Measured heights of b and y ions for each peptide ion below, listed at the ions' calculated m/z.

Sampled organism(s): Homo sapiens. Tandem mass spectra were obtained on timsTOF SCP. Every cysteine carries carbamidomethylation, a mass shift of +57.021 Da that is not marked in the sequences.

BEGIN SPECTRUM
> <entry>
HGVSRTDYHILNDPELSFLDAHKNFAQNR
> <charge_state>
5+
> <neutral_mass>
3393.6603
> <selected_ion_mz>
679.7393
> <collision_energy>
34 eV
MZ, RA, assignment
527.247, 100, b9++
730.873, 49, y12++
600.797, 46, y10++
916.427, 46, b8+
657.339, 40, y11++
830.931, 39, y14++
543.284, 38, y9++
774.389, 38, y13++
294.156, 37, b3+
507.765, 35, y8++
754.866, 34, b13++
867.913, 33, b15++
377.186, 29, b7++
638.337, 29, b6+
877.464, 28, y7+
488.258, 26, y4+
753.364, 25, b7+
1014.523, 25, y8+
458.717, 24, b8++
417.220, 23, y3+
640.331, 23, b11++
803.392, 22, b14++
381.188, 22, b4+
697.352, 21, b12++
749.369, 20, y6+
943.979, 19, y16++
1085.560, 12, y9+
635.326, 5, y5+
END SPECTRUM

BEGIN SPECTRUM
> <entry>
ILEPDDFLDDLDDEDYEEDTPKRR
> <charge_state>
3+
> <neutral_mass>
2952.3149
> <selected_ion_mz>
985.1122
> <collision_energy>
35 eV
MZ, RA, assignment
948.416, 100, y15++
597.299, 99, y9++
329.211, 97, y5++
515.767, 96, y8++
1364.081, 94, y22++
719.334, 93, y11++
356.218, 83, b3+
1005.930, 80, y16++
657.415, 78, y5+
834.361, 64, y13++
1299.559, 62, y21++
227.175, 61, b2+
568.298, 43, b5+
331.220, 36, y2+
901.485, 17, y7+
943.477, 14, b8+
END SPECTRUM

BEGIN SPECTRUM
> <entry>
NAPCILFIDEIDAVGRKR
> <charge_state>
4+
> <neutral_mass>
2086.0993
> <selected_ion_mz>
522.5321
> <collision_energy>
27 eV
MZ, RA, assignment
401.238, 100, y7++
343.725, 96, y6++
579.815, 86, y10++
709.891, 85, y12++
303.214, 82, y2+
816.407, 72, b7+
636.357, 67, y11++
457.780, 64, y8++
669.339, 64, b6+
522.301, 63, y9++
556.255, 58, b5+
283.140, 43, b3+
801.469, 43, y7+
766.433, 31, y13++
443.171, 23, b4+
1043.596, 19, y9+
END SPECTRUM

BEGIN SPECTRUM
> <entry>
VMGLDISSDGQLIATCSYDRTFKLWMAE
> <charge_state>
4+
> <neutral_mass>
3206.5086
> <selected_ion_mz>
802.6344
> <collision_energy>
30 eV
MZ, RA, assignment
629.333, 100, b6+
516.249, 84, b5+
803.397, 65, b8+
777.396, 61, y6+
918.424, 57, b9+
1145.553, 53, y19++
716.365, 11, b7+
END SPECTRUM